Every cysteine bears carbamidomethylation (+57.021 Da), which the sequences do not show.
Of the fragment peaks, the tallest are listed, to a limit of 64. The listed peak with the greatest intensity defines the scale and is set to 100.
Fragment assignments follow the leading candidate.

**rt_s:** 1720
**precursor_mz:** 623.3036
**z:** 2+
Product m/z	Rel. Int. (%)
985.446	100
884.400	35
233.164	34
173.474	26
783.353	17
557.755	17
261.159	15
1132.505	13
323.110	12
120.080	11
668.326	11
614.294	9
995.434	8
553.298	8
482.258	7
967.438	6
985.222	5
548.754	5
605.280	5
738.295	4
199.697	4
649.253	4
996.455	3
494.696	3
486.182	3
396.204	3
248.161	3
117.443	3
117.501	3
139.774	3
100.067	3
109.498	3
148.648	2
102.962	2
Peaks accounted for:
mz,ion
248.161,y2 +TK
482.258,y4 +YA
553.298,y5 +A
668.326,y6 +D
783.353,y7 +D
884.400,y8 +T
985.446,y9 +T
261.159,b2 +IF
967.438,y9-H2O
557.755,y10-H2O^2+
233.164,a2
614.294,precursor-H2O^2+
120.080,imm F
Top hit: IFTTDDAYATK
Estimated probability: 99%
Mods: none
Molecular formula: C56H84N12O20
Monoisotopic mass: 1244.5925 Da
Cleavages seen: 7 of 10
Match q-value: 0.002
Source protein: Pyruvate kinase (pyk1, B6K173)
Taxon: Schizosaccharomyces japonicus
Precursor neutral mass: 1244.593 Da
Order taken from the database: I1-F2, Y8-A9, T10-K11

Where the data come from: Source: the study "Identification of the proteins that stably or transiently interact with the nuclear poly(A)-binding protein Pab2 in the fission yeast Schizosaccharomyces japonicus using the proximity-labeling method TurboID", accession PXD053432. The sample was obtained from Schizosaccharomyces japonicus. The sample: material: vegetative cells; genotype: Pab2-TurboID fusion; treatment: bait: Pab2-TurboID proximity labeling; extract: streptavidin enrichment of biotinylated proteins. Digestion was done with trypsin. The fragmentation method was HCD, and the measurements were made on Orbitrap Fusion.